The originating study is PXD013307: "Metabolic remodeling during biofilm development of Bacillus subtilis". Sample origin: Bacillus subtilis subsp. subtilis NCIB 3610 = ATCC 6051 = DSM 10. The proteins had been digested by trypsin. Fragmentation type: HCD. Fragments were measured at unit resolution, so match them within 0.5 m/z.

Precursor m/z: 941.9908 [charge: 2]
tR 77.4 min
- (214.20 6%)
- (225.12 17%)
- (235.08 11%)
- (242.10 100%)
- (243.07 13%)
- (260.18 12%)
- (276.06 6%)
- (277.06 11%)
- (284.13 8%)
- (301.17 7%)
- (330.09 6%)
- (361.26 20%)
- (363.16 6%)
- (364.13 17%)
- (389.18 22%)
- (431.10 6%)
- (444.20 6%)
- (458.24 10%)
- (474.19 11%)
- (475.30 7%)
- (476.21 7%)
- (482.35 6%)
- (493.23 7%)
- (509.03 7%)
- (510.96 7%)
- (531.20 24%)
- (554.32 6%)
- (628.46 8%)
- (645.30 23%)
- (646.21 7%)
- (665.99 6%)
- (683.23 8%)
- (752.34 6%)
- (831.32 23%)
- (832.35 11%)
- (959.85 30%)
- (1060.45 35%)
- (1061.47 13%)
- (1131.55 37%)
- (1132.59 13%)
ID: LQFSFEATQWNGLTIK [near certain, 99%]
Modified residues: none
Chemical formula: C88H131N21O25
Monoisotopic mass: 1881.9625 Da
Explained intensity: 74%
Backbone bonds with an ion: 12 of 15
Protein match: Major biofilm matrix component (tasA, P54507)
Residues: 224-239
Species: Bacillus subtilis
Order taken from the database: L1-Q2, F5-E6, I15-K16
Annotated peaks: [(214.20, "a2"), (225.12, "b2-NH3"), (242.10, "b2"), (260.18, "y2"), (361.26, "y3"), (389.18, "b3"), (458.24, "b4-H2O"), (474.19, "y4"), (476.21, "b4"), (531.20, "y5"), (628.46, "y6-NH3"), (645.30, "y6"), (646.21, "y6 iso1"), (752.34, "b6"), (831.32, "y7"), (832.35, "y7 iso1"), (959.85, "y8"), (1060.45, "y9"), (1061.47, "y9 iso1"), (1131.55, "y10"), (1132.59, "y10 iso1")]